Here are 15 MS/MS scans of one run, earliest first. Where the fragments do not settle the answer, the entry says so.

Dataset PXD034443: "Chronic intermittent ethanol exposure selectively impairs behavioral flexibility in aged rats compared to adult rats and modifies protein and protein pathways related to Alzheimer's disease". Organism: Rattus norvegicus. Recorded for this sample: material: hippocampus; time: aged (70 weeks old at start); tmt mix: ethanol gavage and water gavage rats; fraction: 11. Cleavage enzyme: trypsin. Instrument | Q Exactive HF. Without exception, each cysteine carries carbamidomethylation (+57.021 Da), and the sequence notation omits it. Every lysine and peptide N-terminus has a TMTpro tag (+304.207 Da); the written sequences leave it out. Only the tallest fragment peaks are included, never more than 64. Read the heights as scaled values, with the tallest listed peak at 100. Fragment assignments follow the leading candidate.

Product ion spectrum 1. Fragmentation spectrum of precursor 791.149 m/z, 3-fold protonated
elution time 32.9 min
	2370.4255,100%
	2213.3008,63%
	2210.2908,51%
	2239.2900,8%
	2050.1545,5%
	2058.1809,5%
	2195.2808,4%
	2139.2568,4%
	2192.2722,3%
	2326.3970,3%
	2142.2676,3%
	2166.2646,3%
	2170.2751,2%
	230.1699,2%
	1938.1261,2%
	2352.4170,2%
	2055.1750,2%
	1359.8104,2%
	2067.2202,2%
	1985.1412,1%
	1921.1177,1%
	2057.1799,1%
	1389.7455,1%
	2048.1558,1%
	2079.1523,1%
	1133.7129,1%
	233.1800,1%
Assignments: 1133.71 -> y4 | 1359.81 -> y6 +PE | 1389.75 -> b7 | 1921.12 -> b9 +VK
Sequence: KSSTPEEVKK and a sodium ion in place of a proton (+21.982 Da), position not fixed by the fragments (confidence 0.40)

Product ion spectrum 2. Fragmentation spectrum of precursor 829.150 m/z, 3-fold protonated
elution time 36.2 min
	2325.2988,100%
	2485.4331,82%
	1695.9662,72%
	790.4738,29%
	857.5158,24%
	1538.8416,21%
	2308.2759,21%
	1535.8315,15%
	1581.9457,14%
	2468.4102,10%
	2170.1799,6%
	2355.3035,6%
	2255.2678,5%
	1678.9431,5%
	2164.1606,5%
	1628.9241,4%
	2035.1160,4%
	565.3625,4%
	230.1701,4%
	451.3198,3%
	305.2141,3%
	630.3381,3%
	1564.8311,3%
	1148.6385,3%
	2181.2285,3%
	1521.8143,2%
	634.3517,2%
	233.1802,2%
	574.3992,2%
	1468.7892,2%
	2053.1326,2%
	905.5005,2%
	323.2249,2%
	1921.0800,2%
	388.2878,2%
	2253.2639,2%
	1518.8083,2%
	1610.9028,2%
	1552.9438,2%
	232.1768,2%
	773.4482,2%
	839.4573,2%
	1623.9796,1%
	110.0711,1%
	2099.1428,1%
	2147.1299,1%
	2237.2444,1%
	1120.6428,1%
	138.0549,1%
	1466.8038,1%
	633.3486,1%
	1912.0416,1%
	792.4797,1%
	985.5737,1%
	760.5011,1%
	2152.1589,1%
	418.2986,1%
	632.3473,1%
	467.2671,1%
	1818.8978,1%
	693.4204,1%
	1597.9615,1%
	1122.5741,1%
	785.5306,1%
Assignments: 451.32 -> y1 +K | 565.36 -> y2 +N | 693.42 -> y3 +Q | 790.47 -> y4 +P | 905.50 -> y5 +D | 1628.92 -> y8 +QYK | 1912.04 -> y11 +PAD | 418.30 -> b1 +I | 574.40 -> b2 +R | 857.52 -> b5 +PAD | 985.57 -> b6 +Q | 1148.64 -> b7 +Y | 1695.97 -> b9 +KD | 1921.08 -> b11 +PQ | 2035.12 -> b12 +N | 773.45 -> y4-NH3 | 1610.90 -> y8-H2O | 1678.94 -> b9-NH3 | 1120.64 -> a7 | 2485.43 -> prec | 839.46 -> int(DQYK) | 305.21 -> cleaved tag
Sequence: IRPADQYKDPQNK (confidence 0.99)
Intensity explained: 49%
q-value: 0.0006
Peptide ends: one end was not made by the enzyme

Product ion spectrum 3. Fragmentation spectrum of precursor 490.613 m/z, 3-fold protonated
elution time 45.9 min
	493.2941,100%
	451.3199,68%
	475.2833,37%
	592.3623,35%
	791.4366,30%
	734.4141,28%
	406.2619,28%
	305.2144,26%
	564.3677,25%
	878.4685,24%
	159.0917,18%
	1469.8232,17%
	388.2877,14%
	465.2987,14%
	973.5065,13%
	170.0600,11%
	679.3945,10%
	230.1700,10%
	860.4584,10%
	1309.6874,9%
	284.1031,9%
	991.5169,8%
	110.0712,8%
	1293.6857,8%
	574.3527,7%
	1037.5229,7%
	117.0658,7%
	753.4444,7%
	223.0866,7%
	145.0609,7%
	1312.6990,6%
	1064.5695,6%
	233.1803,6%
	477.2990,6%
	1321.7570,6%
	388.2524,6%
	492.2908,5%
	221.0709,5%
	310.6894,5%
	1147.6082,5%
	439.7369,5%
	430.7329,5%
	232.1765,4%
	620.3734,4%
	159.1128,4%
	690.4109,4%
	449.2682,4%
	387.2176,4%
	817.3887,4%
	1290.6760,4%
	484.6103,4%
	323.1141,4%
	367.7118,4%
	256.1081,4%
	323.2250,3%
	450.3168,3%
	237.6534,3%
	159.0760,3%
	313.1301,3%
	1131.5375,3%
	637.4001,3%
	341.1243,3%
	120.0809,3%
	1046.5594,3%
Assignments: 451.32 -> y1 +K | 637.40 -> y2 +W | 734.41 -> y3 +N(-17.03) | 367.71 -> y3++ | 791.44 -> y4 +G | 878.47 -> y5 +S | 439.74 -> y5++ | 1064.57 -> y7 +SV | 406.26 -> b1 +T | 493.29 -> b2 +S | 592.36 -> b3 +V | 679.39 -> b4 +S | 620.37 -> y2-NH3 | 310.69 -> y2-NH3++ | 860.46 -> y5-H2O | 430.73 -> y5-H2O++ | 1046.56 -> y7-H2O | 475.28 -> b2-H2O | 574.35 -> b3-H2O | 465.30 -> a2 | 564.37 -> a3 | 484.61 -> prec-H2O+++ | 1469.82 -> prec | 117.07 -> int(SG-CO) | 145.06 -> int(SG) | 256.11 -> int(N(-17.03)W-CO) | 284.10 -> int(N(-17.03)W) | 341.12 -> int(GN(-17.03)W) | 159.09 -> imm(W) | 305.21 -> cleaved tag
Sequence: TSVSGN(-17.03)WK (confidence 0.70)

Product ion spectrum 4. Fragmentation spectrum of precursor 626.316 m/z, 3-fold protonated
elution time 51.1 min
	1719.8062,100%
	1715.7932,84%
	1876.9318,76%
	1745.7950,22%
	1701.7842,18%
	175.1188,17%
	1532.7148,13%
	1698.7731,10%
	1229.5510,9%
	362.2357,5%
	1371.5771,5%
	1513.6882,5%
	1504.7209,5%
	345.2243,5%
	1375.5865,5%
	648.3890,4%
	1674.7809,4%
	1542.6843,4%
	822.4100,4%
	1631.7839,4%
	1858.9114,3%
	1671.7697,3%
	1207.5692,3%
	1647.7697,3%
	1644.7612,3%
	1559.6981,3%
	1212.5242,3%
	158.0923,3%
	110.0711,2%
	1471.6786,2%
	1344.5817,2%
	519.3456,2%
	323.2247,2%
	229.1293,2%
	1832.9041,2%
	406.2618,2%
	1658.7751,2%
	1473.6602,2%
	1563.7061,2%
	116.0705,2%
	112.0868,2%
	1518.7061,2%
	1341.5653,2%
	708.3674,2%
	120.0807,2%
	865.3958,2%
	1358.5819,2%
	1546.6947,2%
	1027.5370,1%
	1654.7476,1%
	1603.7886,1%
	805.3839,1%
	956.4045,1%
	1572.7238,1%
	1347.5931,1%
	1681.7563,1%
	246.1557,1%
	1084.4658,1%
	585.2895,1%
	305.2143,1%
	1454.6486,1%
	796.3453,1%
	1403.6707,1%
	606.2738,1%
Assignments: 175.12 -> y1 +R | 246.16 -> y2 +A | 345.22 -> y3 +V | 708.37 -> y6 +FSE | 822.41 -> y7 +N | 1229.55 -> y10 +QQE(+21.98) | 1358.58 -> y11 +E | 1471.68 -> y12 +L | 406.26 -> b1 +T | 519.35 -> b2 +L | 648.39 -> b3 +E | 1403.67 -> b9 | 1532.71 -> b10 +E | 1631.78 -> b11 +V | 158.09 -> y1-NH3 | 229.13 -> y2-NH3 | 805.38 -> y7-NH3 | 956.40 -> y8-NH3 | 1084.47 -> y9-NH3 | 1212.52 -> y10-NH3 | 606.27 -> y10-H2O++ | 1341.57 -> y11-NH3 | 1454.65 -> y12-NH3 | 1504.72 -> a10 | 1603.79 -> a11 | 1876.93 -> prec | 112.09 -> imm(R-NH3) | 120.08 -> imm(F) | 305.21 -> cleaved tag
Sequence: TLEQQENFSEVAR and a sodium ion in place of a proton (+21.982 Da), position not fixed by the fragments (confidence 0.90)

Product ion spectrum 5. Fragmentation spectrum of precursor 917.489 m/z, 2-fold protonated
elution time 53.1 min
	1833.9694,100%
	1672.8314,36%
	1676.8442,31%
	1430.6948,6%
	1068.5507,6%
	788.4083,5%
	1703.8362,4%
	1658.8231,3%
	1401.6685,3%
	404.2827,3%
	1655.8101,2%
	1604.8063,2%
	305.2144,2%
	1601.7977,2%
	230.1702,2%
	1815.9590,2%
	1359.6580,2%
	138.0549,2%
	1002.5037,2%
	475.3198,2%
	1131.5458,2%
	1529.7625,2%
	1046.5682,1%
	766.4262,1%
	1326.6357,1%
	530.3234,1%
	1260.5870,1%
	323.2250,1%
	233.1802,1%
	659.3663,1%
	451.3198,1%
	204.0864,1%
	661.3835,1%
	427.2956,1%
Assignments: 451.32 -> y1 +K | 766.43 -> y4 +EEG | 1002.50 -> y6 +VD(+21.98) | 1131.55 -> y7 +E | 1260.59 -> y8 +E | 1359.66 -> y9 +V | 1430.69 -> y10 +A | 404.28 -> b1 +V | 475.32 -> b2 +A | 1068.55 -> b7 | 1326.64 -> b9 +EE | 1833.97 -> prec | 305.21 -> cleaved tag
Sequence: VAVEEVDEEGK and a sodium ion in place of a proton (+21.982 Da), position not fixed by the fragments (confidence 0.40)

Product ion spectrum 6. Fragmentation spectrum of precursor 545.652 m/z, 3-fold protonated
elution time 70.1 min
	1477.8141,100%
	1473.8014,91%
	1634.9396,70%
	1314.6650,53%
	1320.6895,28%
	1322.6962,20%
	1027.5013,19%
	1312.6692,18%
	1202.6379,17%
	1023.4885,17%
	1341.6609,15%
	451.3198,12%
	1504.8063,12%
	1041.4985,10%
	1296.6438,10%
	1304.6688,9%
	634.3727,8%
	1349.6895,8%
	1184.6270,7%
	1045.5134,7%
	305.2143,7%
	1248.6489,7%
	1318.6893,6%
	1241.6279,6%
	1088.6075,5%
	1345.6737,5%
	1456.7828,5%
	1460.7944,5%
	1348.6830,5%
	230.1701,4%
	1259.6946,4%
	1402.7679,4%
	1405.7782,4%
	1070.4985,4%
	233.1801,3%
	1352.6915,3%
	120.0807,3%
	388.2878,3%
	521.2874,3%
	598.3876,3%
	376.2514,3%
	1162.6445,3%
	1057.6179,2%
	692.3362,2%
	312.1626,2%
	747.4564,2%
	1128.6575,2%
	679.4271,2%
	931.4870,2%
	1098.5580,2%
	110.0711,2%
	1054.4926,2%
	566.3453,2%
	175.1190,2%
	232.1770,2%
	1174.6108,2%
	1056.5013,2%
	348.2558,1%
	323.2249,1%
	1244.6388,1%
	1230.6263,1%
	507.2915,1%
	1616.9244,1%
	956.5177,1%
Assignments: nothing assigned
Sequence: not identified

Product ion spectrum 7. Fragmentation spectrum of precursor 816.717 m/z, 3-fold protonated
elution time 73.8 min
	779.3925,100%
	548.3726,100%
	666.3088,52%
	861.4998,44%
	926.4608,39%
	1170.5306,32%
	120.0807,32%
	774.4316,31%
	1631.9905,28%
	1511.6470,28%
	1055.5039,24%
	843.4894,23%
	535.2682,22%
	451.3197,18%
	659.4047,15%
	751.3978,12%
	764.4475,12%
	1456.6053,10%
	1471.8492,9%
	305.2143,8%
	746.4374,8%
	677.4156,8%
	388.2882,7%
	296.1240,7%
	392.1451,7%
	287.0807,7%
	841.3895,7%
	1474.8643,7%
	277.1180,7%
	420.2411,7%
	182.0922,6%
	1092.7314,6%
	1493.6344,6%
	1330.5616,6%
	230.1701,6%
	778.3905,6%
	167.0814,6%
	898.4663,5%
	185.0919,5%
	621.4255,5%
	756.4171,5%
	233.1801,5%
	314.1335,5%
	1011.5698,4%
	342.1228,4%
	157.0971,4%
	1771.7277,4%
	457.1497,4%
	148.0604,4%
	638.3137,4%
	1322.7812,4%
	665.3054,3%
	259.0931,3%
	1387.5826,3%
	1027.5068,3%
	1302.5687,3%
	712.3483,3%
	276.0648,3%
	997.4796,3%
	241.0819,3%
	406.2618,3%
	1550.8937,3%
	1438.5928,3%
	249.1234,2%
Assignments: 451.32 -> y1 +K | 548.37 -> y2 +P | 677.42 -> y3 +E | 764.45 -> y4 +S | 861.50 -> y5 +P | 420.24 -> b1 +D | 535.27 -> b2 +D | 666.31 -> b3 +M | 779.39 -> b4 +I | 926.46 -> b5 +F | 1055.50 -> b6 +E | 1170.53 -> b7 +D | 1330.56 -> b8 +C | 1387.58 -> b9 +G | 1456.61 -> b10 +S(-18.01) | 1771.73 -> b13 +MPS | 659.40 -> y3-H2O | 746.44 -> y4-H2O | 843.49 -> y5-H2O | 1438.59 -> b10-H2O | 638.31 -> a3 | 751.40 -> a4 | 898.47 -> a5 | 1027.51 -> a6 | 1302.57 -> a8 | 157.10 -> int(PS-CO) | 167.08 -> int(PS-H2O) | 185.09 -> int(PS) | 249.12 -> int(FE-CO) | 276.06 -> int(DC) | 277.12 -> int(FE) | 287.08 -> int(CGS(-18.01)) | 296.12 -> int(PSE-H2O) | 314.13 -> int(PSE) | 392.15 -> int(FED) | 120.08 -> imm(F) | 305.21 -> cleaved tag
Sequence: DDMIFEDCGS(-18.01)MPSEPK (confidence 0.90)
Intensity explained: 76%
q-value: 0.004

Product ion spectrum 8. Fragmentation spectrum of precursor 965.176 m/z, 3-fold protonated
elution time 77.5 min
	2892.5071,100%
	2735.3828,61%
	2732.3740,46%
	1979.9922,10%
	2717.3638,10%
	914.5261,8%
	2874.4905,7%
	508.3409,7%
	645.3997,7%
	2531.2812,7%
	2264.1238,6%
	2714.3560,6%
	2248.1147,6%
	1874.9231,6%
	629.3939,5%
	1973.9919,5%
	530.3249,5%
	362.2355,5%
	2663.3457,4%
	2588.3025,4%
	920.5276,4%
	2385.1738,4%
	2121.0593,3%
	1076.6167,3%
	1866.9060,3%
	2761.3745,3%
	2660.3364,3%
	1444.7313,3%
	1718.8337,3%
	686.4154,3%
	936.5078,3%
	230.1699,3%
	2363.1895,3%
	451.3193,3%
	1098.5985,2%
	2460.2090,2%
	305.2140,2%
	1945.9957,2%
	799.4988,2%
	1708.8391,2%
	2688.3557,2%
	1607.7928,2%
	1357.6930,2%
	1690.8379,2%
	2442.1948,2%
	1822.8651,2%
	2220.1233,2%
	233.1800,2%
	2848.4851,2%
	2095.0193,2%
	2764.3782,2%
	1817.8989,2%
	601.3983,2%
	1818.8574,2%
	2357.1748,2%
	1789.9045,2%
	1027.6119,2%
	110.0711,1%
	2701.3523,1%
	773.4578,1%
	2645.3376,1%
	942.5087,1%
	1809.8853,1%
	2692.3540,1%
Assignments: nothing assigned
Sequence: none found

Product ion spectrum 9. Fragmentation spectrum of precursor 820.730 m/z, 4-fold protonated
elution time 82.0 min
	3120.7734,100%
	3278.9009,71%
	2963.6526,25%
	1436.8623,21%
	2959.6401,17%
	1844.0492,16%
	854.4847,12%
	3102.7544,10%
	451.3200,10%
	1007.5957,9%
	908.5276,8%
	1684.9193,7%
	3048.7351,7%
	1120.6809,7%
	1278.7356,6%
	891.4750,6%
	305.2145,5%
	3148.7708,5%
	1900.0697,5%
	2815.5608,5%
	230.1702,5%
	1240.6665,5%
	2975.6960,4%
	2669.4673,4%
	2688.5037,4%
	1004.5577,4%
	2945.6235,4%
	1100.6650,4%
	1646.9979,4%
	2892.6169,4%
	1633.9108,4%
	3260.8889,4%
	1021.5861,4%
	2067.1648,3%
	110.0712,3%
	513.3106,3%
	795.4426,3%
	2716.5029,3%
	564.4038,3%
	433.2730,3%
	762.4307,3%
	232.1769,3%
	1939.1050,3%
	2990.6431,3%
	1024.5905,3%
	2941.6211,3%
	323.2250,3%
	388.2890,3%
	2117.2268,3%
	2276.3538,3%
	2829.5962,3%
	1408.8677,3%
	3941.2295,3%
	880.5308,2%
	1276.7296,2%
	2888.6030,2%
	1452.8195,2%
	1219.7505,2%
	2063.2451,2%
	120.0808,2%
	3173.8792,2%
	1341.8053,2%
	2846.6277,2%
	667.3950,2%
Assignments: 451.32 -> y1 +K | 564.40 -> y2 +L | 1844.05 -> b10 | 1939.11 -> y14-H2O | 110.07 -> imm(H) | 120.08 -> imm(F) | 305.21 -> cleaved tag
Sequence: TPEEEKLHRDVFLPSVDNLK via the M+1 peak (confidence 0.35)

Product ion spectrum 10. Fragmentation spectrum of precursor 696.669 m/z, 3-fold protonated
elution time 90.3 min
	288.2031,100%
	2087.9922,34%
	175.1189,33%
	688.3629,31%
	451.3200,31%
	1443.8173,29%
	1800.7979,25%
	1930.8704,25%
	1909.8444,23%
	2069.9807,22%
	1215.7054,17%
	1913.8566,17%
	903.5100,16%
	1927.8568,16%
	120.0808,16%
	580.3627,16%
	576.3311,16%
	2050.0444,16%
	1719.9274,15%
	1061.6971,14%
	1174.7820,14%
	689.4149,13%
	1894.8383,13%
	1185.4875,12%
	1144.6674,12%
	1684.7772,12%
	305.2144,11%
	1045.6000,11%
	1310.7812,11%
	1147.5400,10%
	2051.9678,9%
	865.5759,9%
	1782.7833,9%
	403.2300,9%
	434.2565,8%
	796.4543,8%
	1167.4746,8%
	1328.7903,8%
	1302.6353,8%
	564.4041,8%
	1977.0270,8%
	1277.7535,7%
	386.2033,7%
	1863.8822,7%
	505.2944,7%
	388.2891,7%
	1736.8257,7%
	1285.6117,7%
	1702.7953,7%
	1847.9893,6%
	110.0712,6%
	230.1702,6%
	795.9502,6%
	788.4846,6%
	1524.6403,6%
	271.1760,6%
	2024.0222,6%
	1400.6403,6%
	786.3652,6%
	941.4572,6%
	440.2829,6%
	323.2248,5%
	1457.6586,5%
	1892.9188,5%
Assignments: 175.12 -> y1 +R | 288.20 -> y2 +L | 403.23 -> y3 +D | 688.36 -> y6 +GVE | 1147.54 -> y10 | 434.26 -> b1 +E | 505.29 -> b2 +A | 576.33 -> b3 +A | 689.41 -> b4 +L | 788.48 -> b5 +V | 941.46 -> b6 +D(+37.95) | 1285.61 -> b9 +MVN | 1400.64 -> b10 +D | 1457.66 -> b11 +G | 1800.80 -> b14 +VED | 271.18 -> y2-NH3 | 386.20 -> y3-NH3 | 786.37 -> y7-NH3 | 1782.78 -> b14-H2O | 2087.99 -> prec | 305.21 -> cleaved tag
Sequence: EAALVDMVNDGVEDLR with a calcium ion in place of two protons (+37.947 Da) (unlocalised) (confidence 0.90)

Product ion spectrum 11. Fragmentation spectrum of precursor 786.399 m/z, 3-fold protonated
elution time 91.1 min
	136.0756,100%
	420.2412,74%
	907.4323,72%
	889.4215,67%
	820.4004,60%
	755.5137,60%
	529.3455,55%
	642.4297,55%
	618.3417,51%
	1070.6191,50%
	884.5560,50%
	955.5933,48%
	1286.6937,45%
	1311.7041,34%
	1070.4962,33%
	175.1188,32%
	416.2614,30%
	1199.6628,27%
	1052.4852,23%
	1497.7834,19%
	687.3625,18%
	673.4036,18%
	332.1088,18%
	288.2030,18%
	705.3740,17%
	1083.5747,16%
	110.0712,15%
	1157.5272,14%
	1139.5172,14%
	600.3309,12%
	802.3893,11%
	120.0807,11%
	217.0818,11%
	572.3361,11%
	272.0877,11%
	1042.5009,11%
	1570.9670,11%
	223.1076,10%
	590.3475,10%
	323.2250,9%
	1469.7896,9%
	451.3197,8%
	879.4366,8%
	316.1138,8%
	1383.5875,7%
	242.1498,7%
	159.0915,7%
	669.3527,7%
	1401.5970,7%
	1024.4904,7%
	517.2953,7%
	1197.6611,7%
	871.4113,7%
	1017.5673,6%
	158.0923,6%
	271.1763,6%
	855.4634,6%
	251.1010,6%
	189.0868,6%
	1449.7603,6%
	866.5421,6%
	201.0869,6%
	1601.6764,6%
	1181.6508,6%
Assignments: 175.12 -> y1 +R | 288.20 -> y2 +I | 416.26 -> y3 +Q | 529.35 -> y4 +L | 642.43 -> y5 +L | 755.51 -> y6 +L | 884.56 -> y7 +E | 955.59 -> y8 +A | 1070.62 -> y9 +D | 1199.66 -> y10 +E | 600.33 -> y10++ | 1286.69 -> y11 +S | 1449.76 -> y12 +Y | 420.24 -> b1 +D | 517.30 -> b2 +P | 618.34 -> b3 +T | 705.37 -> b4 +S | 820.40 -> b5 +D | 907.43 -> b6 +S | 1070.50 -> b7 +Y | 1157.53 -> b8 +S | 1401.60 -> b10 +ED | 1601.68 -> b12 +AE | 158.09 -> y1-NH3 | 271.18 -> y2-NH3 | 866.54 -> y7-H2O | 1181.65 -> y10-H2O | 687.36 -> b4-H2O | 802.39 -> b5-H2O | 889.42 -> b6-H2O | 1052.49 -> b7-H2O | 1139.52 -> b8-H2O | 1383.59 -> b10-H2O | 590.35 -> a3 | 879.44 -> a6 | 1042.50 -> a7 | 189.09 -> int(TS) | 201.09 -> int(AE) | 217.08 -> int(SE) | 223.11 -> int(SY-CO) | 242.15 -> int(LQ) | 251.10 -> int(SY) | 316.11 -> int(EDA) | 332.11 -> int(SED) | 136.08 -> imm(Y)
Sequence: DPTSDSYSEDAELLLQIR via the M+1 peak (confidence 0.99)
Intensity explained: 84%
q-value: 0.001

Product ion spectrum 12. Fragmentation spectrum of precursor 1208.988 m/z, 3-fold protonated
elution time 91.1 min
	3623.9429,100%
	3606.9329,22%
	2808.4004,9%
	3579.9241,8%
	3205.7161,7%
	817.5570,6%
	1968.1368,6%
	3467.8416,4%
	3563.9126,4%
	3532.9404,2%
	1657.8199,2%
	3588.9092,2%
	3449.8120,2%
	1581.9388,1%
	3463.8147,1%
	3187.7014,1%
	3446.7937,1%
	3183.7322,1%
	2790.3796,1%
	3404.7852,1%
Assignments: 817.56 -> y4 | 1581.94 -> y11 | 1968.14 -> y14 +CIL | 3205.72 -> y27 | 1657.82 -> b14 | 2808.40 -> b24 | 3187.70 -> y27-H2O | 2790.38 -> b24-H2O
Sequence: DGSASGTTLLEALDCILPPTRPTDKPLR plus a sodium ion in place of a proton (+21.982 Da), site not determined (confidence 0.40)

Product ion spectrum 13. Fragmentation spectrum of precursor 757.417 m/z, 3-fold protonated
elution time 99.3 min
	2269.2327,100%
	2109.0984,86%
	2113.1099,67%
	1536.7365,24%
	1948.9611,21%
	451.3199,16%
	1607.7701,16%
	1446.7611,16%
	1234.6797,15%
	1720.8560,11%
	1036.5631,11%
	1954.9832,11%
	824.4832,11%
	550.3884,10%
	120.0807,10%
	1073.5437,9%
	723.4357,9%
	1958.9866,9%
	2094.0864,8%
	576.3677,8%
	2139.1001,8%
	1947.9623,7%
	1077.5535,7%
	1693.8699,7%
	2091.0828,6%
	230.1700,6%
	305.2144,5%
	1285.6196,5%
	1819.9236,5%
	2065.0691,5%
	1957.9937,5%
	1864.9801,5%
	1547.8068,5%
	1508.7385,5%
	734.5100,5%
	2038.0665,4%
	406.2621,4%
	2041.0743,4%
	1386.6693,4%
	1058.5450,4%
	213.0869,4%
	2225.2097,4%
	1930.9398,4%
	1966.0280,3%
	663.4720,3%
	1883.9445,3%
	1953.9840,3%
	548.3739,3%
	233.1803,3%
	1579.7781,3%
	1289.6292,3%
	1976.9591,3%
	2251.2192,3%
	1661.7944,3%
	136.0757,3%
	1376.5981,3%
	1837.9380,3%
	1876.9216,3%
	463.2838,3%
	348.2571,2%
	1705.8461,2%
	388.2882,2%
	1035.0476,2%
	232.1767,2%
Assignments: 451.32 -> y1 +K | 550.39 -> y2 +V | 663.47 -> y3 +I | 734.51 -> y4 +A | 1234.68 -> y8 | 1446.76 -> y10 +PD | 1547.81 -> y11 +T | 1864.98 -> y14 +GLF | 406.26 -> b1 +T | 463.28 -> b2 +G | 576.37 -> b3 +L | 723.44 -> b4 +F | 824.48 -> b5 +T | 1036.56 -> b7 +PD | 1536.74 -> b11 | 1607.77 -> b12 +A | 1720.86 -> b13 +I | 1819.92 -> b14 +V | 548.37 -> a3 | 1508.74 -> a11 | 1579.78 -> a12 | 120.08 -> imm(F) | 305.21 -> cleaved tag
Sequence: TGLFTPDMAFEAIVK with a sodium ion in place of a proton (+21.982 Da) (unlocalised) (confidence 0.90)

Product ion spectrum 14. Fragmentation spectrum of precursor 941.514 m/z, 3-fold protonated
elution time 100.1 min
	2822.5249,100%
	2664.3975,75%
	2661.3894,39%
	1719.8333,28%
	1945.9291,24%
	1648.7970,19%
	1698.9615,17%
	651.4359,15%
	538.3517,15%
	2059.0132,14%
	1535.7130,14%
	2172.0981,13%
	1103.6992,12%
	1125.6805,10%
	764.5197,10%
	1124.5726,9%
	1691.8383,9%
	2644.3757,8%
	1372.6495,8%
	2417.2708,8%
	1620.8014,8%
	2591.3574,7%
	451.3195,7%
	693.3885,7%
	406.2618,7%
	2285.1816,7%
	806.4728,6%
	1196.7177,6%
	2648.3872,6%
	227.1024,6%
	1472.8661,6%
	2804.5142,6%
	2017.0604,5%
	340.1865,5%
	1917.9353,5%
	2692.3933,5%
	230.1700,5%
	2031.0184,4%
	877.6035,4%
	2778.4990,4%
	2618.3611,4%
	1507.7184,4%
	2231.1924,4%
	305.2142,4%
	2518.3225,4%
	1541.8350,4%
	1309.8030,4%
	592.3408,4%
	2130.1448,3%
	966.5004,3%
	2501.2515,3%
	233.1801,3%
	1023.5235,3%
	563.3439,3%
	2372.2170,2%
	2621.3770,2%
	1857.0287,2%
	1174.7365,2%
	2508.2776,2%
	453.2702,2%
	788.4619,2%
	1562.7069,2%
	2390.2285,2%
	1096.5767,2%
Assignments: 451.32 -> y1 +K | 538.35 -> y2 +S | 651.44 -> y3 +L | 764.52 -> y4 +I | 877.60 -> y5 +I | 1103.70 -> y7 +PE | 1174.74 -> y8 +A | 1698.96 -> y12 | 1857.03 -> y14 +GT | 2017.06 -> y15 +C | 2130.14 -> y16 +L | 2231.19 -> y17 +T | 2417.27 -> y18 +W | 406.26 -> b1 +T | 592.34 -> b2 +W | 693.39 -> b3 +T | 806.47 -> b4 +L | 966.50 -> b5 +C | 1023.52 -> b6 +G | 1124.57 -> b7 +T | 1372.65 -> b9 +PE(+21.98) | 1535.71 -> b10 +Y | 1648.80 -> b11 +L | 1719.83 -> b12 +A | 1945.93 -> b14 +PE | 2059.01 -> b15 +I | 2172.10 -> b16 +I | 2285.18 -> b17 +L | 2372.22 -> b18 +S | 788.46 -> b4-H2O | 1096.58 -> a7 | 1507.72 -> a10 | 1620.80 -> a11 | 1691.84 -> a12 | 1917.94 -> a14 | 2031.02 -> a15 | 2822.52 -> prec | 227.10 -> int(PE) | 340.19 -> int(PEI) | 453.27 -> int(PEII) | 305.21 -> cleaved tag
Sequence: TWTLCGTPEYLAPEIILSK and a sodium ion in place of a proton (+21.982 Da), position not fixed by the fragments (confidence 0.90)

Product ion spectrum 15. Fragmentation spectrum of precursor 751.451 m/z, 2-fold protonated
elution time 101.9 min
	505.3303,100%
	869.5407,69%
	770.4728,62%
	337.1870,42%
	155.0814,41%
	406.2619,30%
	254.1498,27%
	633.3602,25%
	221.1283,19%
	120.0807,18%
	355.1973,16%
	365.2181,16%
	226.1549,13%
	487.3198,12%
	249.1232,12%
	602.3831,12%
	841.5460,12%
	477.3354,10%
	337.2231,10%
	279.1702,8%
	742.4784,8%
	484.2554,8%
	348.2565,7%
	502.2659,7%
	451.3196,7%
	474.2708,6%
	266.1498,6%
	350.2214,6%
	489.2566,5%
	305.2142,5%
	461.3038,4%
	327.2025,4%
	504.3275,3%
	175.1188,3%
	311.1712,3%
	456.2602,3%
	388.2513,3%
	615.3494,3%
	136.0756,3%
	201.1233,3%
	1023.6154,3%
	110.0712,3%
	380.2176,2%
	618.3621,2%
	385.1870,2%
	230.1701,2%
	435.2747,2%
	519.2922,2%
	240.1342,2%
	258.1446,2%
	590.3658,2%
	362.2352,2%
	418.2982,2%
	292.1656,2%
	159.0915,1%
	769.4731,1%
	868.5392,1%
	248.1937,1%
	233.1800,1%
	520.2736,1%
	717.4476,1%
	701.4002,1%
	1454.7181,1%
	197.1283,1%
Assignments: 279.17 -> y2 +FL | 380.22 -> y3 +T | 633.36 -> y6 +PGV | 406.26 -> b1 +T | 505.33 -> b2 +V | 602.38 -> b3 +P | 770.47 -> b5 +PA | 869.54 -> b6 +V | 1023.62 -> b8 +PG | 615.35 -> y6-H2O | 487.32 -> b2-H2O | 477.34 -> a2 | 742.48 -> a5 | 841.55 -> a6 | 155.08 -> int(PG) | 197.13 -> int(VP) | 201.12 -> int(VT) | 221.13 -> int(TF-CO) | 240.13 -> int(GVT-H2O) | 249.12 -> int(TF) | 254.15 -> int(VPG) | 258.14 -> int(GVT) | 266.15 -> int(PPA) | 355.20 -> int(PGVT) | 365.22 -> int(VPPA) | 502.27 -> int(PGVTF) | 519.29 -> int(PPAVPG) | 120.08 -> imm(F) | 305.21 -> cleaved tag
Sequence: TVPPAVPGVTFL (confidence 0.99)
Intensity explained: 77%
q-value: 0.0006
Peptide ends: one end was not made by the enzyme